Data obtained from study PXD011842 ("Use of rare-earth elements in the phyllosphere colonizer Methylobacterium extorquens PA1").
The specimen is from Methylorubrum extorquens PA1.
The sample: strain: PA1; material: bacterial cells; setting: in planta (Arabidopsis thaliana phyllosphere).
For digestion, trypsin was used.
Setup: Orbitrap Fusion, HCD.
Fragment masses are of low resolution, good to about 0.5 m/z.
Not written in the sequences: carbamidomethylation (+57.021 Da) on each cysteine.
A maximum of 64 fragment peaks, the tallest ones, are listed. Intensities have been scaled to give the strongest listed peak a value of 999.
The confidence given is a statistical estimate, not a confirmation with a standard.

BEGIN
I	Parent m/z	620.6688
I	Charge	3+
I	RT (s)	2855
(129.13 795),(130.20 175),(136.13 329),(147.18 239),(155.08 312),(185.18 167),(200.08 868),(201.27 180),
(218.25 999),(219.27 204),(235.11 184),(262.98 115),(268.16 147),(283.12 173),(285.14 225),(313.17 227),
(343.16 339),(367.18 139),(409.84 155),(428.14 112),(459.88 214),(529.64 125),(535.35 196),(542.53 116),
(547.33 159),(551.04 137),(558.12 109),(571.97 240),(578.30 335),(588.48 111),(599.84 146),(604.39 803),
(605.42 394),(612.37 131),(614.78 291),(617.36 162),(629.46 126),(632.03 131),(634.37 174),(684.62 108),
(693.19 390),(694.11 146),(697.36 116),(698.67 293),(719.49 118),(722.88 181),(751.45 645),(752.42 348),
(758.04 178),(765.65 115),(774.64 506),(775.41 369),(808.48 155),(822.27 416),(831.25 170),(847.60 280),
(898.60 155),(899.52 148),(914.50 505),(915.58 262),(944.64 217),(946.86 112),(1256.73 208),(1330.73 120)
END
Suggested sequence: GAALYKDKVYFGTLDAK
Posterior probability: 0.99
Lower-ranked matches: none
Calculated monoisotopic mass: 1858.9829 Da
Mass error: +0.9 ppm
Share of listed intensity explained: 55%
Explained peaks: {"y2": 218.25, "b3": 200.08, "y6 or b6": 604.39, "b2": 129.13, "y7": 751.45, "y13²⁺": 774.64, "y8": 914.50, "b15²⁺": 822.27, "y12²⁺": 693.19, "y7 M+1": 752.42, "y15³⁺": 578.30, "imm Y": 136.13, "prec-H2O³⁺": 614.78, "b8": 847.60, "y8 M+1": 915.58, "y1": 147.18, "b4": 313.17, "y11 or b11": 1256.73, "y14²⁺": 831.25, "y5": 547.33, "b7": 719.49, "y13-H2O²⁺": 765.65}